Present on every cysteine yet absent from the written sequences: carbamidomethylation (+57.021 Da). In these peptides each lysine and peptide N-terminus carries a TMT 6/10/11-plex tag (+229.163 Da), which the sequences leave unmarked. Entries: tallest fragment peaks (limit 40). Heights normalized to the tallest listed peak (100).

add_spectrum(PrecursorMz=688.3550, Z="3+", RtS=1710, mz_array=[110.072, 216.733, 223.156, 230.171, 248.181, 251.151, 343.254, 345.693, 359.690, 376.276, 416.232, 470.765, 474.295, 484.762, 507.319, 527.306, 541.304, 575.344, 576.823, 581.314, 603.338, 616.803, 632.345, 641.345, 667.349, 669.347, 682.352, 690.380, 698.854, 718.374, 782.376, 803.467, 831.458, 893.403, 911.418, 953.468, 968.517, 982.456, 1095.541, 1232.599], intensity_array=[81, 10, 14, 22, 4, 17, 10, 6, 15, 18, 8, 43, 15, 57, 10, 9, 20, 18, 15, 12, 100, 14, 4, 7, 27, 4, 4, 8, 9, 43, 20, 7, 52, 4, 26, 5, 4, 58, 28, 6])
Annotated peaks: immonium H 110.07, HL-CO internal 223.16, intact tag 230.17, HL internal 251.15, b4^2 359.69, y1 376.28, b5^2 416.23, b6^2 484.76, y2 507.32, b7^2 541.30, b8^2 576.82, b3 581.31, y8^2 616.80, b9-H2O^2 632.35, b9^2 641.35, y3 667.35, parent-H2O^3 682.35, a4 690.38, b10^2 698.85, b4 718.37, y4 782.38, a5 803.47, b5 831.46, y5-H2O 893.40, y5 911.42, b6 968.52, y6 982.46, y7 1095.54, y8 1232.60
Best match: YSTHLHLAEDCMK [99%]
Error: +2.4 ppm; Share of listed intensity explained: 73%; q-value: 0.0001; Source protein: Syntaxin-binding protein 1 (Stxbp1, P61765); Organism: Rattus norvegicus; Neutral mass: 2062.043 Da; Order taken from the database: Y1-T3

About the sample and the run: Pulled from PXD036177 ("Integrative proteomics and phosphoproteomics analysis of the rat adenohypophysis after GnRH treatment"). Derived from Rattus norvegicus. Conditions of this sample: material: adenohypophysis; multiplexed conditions: negative control and GnRH (gonadorelin) treated. The proteins underwent trypsin digestion. The instrument in this experiment was Q Exactive HF; ions were fragmented by HCD.